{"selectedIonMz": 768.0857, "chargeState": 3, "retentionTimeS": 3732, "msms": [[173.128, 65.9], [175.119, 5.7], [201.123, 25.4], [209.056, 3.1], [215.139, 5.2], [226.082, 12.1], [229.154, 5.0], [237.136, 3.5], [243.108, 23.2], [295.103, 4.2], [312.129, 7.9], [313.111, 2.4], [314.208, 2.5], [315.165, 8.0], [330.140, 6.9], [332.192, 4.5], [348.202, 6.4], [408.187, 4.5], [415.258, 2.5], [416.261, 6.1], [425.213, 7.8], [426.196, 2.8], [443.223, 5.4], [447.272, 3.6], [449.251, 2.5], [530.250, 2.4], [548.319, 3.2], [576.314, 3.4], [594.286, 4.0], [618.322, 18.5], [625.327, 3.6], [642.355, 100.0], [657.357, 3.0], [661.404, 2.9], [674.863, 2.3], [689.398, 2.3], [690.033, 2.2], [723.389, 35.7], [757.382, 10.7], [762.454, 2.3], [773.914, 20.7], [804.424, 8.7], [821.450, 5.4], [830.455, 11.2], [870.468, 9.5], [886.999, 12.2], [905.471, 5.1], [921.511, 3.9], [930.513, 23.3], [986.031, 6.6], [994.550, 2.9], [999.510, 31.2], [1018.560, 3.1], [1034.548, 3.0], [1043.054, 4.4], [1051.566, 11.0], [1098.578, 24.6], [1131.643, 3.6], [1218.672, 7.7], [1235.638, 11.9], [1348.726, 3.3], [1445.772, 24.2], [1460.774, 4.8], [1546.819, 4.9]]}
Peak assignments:
y1: 175.119
y3: 416.261
y5: 642.355
y6: 757.382
y7: 870.468
y8: 999.510
y9: 1098.578
y10: 1235.638
y10^2+: 618.322
y11: 1348.726
y11^2+: 674.863
y12: 1445.772
y12^2+: 723.389
y13: 1546.819
y13^2+: 773.914
y14^2+: 830.455
y15^2+: 886.999
y16^2+: 930.513
y17^2+: 994.550
y18^2+: 1051.566
b2: 201.123
b3: 315.165
b4: 443.223
b5: 530.250
y14-H2O^2+: 821.450
y16-H2O^2+: 921.511
y17-NH3^2+: 986.031
y18-NH3^2+: 1043.054
b4-H2O: 425.213
b4-NH3: 426.196
b6-H2O: 625.327
a2: 173.128
internal LT: 215.139
internal HV: 237.136
internal NQ: 243.108
internal NQS-H2O: 312.129
internal SLL: 314.208
internal NQS: 330.140
internal PLH: 348.202
internal SLLT: 415.258
internal PLHV: 447.272
internal TPLH: 449.251
internal PLHVE: 576.314
internal PLHVEI: 689.398
Putative peptide: TVNQSLLTPLHVEIDPEIQR
Confidence in the match: 0.99
Mods: none
Chemical formula: C101H168N28O33
Calculated mass: 2301.2329 Da
Precursor error: +1.0 ppm
Cleavages seen: 16 of 19
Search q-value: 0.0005
Taxon: Homo sapiens
Precursor neutral mass: 2301.235 Da
Termini: one end was not made by the enzyme
Residues whose order the peaks leave open: T1-V2, P16-E17, I18-Q19

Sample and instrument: Sample from Homo sapiens. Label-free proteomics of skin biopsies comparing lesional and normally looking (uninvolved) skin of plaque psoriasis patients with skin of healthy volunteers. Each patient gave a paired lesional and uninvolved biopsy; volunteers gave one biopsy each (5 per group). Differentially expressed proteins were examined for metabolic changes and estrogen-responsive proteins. Punch biopsies homogenised in liquid nitrogen, SDC lysis with TCEP/chloroacetamide, trypsin digestion, SDB-RPS StageTip cleanup; nano-LC on C18 column (55 min gradient), Q Exactive Plus DDA with HCD, label-free MaxQuant quantification. Conditions of this sample: material: healthy skin; clinical group: healthy volunteer. Protease: trypsin. Frag. method: HCD.